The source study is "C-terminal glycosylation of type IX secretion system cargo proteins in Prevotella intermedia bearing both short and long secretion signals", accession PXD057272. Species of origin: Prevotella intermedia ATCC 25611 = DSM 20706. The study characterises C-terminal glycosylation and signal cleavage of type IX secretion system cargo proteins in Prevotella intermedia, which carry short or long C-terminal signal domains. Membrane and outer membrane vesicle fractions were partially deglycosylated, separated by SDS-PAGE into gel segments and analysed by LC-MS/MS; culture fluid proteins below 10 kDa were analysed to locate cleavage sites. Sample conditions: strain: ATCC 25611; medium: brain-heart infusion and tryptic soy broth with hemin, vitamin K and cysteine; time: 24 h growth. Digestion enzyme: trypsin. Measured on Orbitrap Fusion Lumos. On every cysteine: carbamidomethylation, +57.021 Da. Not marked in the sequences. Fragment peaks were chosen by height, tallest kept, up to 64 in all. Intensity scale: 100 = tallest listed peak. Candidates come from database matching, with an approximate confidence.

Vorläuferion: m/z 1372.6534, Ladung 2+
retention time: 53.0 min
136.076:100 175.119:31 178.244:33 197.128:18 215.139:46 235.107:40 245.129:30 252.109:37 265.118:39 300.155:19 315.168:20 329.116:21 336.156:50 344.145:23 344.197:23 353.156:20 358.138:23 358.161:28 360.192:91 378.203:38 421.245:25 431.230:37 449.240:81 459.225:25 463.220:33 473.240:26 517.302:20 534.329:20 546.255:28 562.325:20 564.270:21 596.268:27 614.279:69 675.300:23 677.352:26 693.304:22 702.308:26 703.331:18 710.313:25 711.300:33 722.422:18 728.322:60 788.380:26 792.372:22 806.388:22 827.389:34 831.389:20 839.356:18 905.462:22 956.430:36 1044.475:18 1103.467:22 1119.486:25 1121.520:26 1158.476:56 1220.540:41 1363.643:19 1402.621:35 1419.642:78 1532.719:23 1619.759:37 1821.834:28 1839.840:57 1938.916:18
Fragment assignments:
- 614.279: y5
- 728.322: y6 +N
- 827.389: y7 +V
- 956.430: y8 +E
- 1119.486: y9 +Y
- 1220.540: y10 +T
- 1419.642: y12 +AQ
- 1532.719: y13 +I
- 1619.759: y14 +S
- 1839.840: y16 +GY
- 1938.916: y17 +V
- 215.139: b2 +LT
- 378.203: b3 +Y
- 449.240: b4 +A
- 562.325: b5 +L
- 677.352: b6 +D
- 806.388: b7 +E
- 905.462: b8 +V
- 358.161: y3-H2O
- 596.268: y5-H2O
- 711.300: y6-NH3
- 1402.621: y12-NH3
- 1821.834: y16-H2O
- 197.128: b2-H2O
- 360.192: b3-H2O
- 431.230: b4-H2O
- 788.380: b7-H2O
- 421.245: a4
- 534.329: a5
- 1363.643: parent-H2O++
- 235.107: int. YA
- 252.109: int. NH
- 265.118: int. TY
- 300.155: int. ALD
- 336.156: int. TYA
- 344.145: int. DEV
- 353.156: int. NHT
- 463.220: int. YALD
- 136.076: imm. Y
Candidate sequences:
1) LTYALDEVGYSIAQTYEVNHTE[+14.0157]E[+14.0157]A (85%)
2) something else (15%)
PTMs: methylation on E22 and methylation on E23
Formula: C122H182N28O44
Theoretical neutral mass: 2743.2865 Da
Error: +2.1 ppm
Explained intensity: 71%
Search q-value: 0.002
Observed mass: 2743.292 Da
Residues whose order the peaks leave open: L1-T2, G9-Y10, A13-Q14, H20-A24